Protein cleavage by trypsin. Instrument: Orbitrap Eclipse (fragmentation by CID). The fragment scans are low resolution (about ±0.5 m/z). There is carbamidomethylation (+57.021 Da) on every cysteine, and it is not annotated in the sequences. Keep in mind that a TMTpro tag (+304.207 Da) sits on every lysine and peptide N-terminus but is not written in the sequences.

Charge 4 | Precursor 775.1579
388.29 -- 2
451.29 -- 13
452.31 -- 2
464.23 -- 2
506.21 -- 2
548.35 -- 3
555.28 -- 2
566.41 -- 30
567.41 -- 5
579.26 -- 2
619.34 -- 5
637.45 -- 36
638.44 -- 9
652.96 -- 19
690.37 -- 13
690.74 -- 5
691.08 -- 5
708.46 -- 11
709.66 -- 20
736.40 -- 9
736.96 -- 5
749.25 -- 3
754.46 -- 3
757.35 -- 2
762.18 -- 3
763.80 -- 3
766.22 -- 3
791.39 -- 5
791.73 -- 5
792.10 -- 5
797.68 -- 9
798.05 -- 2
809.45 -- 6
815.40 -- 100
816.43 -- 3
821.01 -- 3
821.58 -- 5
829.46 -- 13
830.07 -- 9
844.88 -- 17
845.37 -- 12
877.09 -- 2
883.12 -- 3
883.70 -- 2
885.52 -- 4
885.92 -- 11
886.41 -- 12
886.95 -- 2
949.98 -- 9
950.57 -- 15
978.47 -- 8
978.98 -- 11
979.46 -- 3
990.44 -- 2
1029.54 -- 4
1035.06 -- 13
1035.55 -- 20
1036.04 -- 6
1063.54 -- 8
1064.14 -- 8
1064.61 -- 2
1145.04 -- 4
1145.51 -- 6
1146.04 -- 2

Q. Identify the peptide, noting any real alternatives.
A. SGNVHTVDDELWIQGIGYTAADK
Posterior probability: 99%

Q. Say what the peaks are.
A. 451.29 is y1, 452.31 is y1 isotope, 548.35 is y2-H2O, 566.41 is y2, 567.41 is y2 isotope, 637.45 is y3, 638.44 is y3 isotope, 690.37 is y4-H2O, 708.46 is y4, 736.40 is b11(2+), 809.45 is y5, 829.46 is b12(2+), 886.41 is b13(2+), 949.98 is b14(2+), 978.98 is b15(2+), 1029.54 is y7, 1035.06 is b16(2+), 1063.54 is b17(2+)

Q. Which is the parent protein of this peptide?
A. Vitamin B12 ABC transporter, B12-binding component BtuF (KY5_3634, A0A291QAK3), residues 292 to 314.